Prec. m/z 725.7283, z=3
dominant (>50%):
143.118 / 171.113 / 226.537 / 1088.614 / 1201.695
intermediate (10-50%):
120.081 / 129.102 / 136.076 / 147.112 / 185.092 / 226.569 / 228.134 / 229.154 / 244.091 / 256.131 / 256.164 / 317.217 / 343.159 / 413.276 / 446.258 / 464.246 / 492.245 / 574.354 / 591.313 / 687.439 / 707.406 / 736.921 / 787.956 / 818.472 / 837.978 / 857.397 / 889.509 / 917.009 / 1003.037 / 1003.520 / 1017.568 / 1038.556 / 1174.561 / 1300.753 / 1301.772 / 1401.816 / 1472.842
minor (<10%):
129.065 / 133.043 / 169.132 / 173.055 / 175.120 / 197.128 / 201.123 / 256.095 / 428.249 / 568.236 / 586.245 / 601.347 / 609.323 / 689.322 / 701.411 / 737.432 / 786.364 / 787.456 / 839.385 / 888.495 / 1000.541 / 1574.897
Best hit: VAGDGTTTATVLAQAMIKEGLK (99%)
Mods: none; Elemental formula: C93H163N25O32S; Share of listed intensity explained: 62%; Bonds covered: 20 of 21; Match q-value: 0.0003; Species: Fervidobacterium changbaicum; Observed mass: 2174.163 Da
What each peak is: 129.065 is int(AG), 129.102 is y1-H2O, 143.118 is a2, 147.112 is y1, 171.113 is b2, 173.055 is int(GD), 201.123 is int(TV), 228.134 is b3, 244.091 is int(AGD), 317.217 is y3, 343.159 is b4, 428.249 is y4-H2O, 446.258 is y4, 574.354 is y5, 601.347 is y11²⁺, 687.439 is y6, 701.411 is y13²⁺, 736.921 is y14²⁺, 787.456 is y15²⁺, 787.956 is y15²⁺ iso1, 818.472 is y7, 837.978 is y16²⁺, 857.397 is b10-H2O, 888.495 is y17²⁺, 889.509 is y8, 917.009 is y18²⁺, 1000.541 is y9-NH3, 1003.037 is y20²⁺, 1017.568 is y9, 1038.556 is y21²⁺, 1088.614 is y10, 1201.695 is y11, 1300.753 is y12, 1401.816 is y13, 1472.842 is y14

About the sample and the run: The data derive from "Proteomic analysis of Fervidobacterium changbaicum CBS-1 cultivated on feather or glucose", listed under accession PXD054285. Sample species: Fervidobacterium changbaicum. Recorded for this sample: strain: CBS-1; genome: CP026721. The peptides result from digestion with trypsin. Source instrument: Orbitrap Exploris 480.